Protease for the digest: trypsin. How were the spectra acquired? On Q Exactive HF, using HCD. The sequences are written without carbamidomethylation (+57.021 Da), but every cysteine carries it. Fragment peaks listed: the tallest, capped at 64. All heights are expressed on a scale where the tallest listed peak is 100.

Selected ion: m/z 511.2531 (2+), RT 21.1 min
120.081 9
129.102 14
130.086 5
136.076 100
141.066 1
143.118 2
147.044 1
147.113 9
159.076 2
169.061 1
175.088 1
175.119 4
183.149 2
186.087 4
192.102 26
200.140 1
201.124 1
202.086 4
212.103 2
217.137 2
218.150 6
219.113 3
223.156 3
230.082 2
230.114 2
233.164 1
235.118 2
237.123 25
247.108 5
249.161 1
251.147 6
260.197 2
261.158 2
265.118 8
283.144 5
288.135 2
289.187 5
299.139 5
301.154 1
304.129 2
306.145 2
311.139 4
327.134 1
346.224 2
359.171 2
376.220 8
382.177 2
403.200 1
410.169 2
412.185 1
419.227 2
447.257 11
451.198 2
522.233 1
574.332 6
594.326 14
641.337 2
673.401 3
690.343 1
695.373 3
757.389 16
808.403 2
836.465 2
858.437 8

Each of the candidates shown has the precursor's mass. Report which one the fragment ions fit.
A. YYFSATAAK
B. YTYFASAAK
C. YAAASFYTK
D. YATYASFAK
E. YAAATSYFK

Option B.

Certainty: firm, 99%
Assigned peaks:
ion	m/z
imm. F	120.081
y1-18	129.102
y1-17	130.086
imm. Y	136.076
int AS-18	141.066
y1	147.113
int AS	159.076
y2-18	200.140
y2-17	201.124
int ASA-18	212.103
y2	218.150
int FA	219.113
int ASA	230.114
a2	237.123
b2-18	247.108
b2	265.118
int YF-28	283.144
int FAS-18	288.135
y3	289.187
int FAS	306.145
int YF	311.139
y4	376.220
int YFA	382.177
b3-18	410.169
int TYF	412.185
y5	447.257
y6	594.326
y7	757.389
y8	858.437